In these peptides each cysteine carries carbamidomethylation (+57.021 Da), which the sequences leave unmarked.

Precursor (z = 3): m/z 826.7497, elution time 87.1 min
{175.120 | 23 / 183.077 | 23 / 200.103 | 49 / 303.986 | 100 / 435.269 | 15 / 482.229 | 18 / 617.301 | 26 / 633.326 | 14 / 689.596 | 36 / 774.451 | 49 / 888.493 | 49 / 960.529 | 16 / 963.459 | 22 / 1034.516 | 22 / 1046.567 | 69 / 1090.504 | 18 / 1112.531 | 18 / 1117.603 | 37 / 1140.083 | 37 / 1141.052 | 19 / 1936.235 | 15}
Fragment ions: 175.120 y1, 435.269 y3, 774.451 y6, 888.493 y7, 1046.567 y9, 1117.603 y10, 1140.083 y24++, 200.103 b2, 633.326 b7, 1034.516 y22-NH3++, 183.077 b2-NH3
Ranking:
1. AQPPPAAAGAESGGAQASANPLEFLR - 0.90
From protein: UV excision repair protein RAD23 (rad23ab, Q32PS7) | Location: 266-291 | Species: Danio rerio

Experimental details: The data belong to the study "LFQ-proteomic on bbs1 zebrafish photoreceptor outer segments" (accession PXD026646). The sample was prepared from Danio rerio. Sample details: material: photoreceptor outer segments (retina); genotype: bbs1 knockout; time: adult, 5 months; extract: sucrose gradient enriched outer segments. Protein digestion was performed with trypsin. Acquisition details: instrument Q Exactive HF, fragmentation HCD.